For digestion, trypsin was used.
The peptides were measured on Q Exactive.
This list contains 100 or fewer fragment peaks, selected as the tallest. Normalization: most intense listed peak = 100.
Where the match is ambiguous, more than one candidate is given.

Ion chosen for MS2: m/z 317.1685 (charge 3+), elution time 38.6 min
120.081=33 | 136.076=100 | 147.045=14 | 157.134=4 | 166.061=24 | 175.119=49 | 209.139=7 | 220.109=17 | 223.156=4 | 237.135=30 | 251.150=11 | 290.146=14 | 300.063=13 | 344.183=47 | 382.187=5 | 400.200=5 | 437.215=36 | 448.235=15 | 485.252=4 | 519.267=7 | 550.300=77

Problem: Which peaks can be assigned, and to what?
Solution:
175.12	y1 +R
290.15	y2 +D
437.22	y3 +F
550.30	y4 +L
344.18	y5^2 +H
400.20	b3 +YVH
382.19	b3-18
209.14	internal VH-28
223.16	internal HL-28
237.14	internal VH
251.15	internal HL
120.08	immonium F
136.08	immonium Y

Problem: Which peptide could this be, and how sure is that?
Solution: {"YVHLFDR": 0.99}

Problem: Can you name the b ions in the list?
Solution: b3.

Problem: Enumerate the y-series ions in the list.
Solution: y1, y2, y3, y4 and y5.

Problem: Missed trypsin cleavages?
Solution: It has none.

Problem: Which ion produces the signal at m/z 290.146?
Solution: m/z 290.146 is due to y2, that is, the last 2 residues (DR), charge 1+.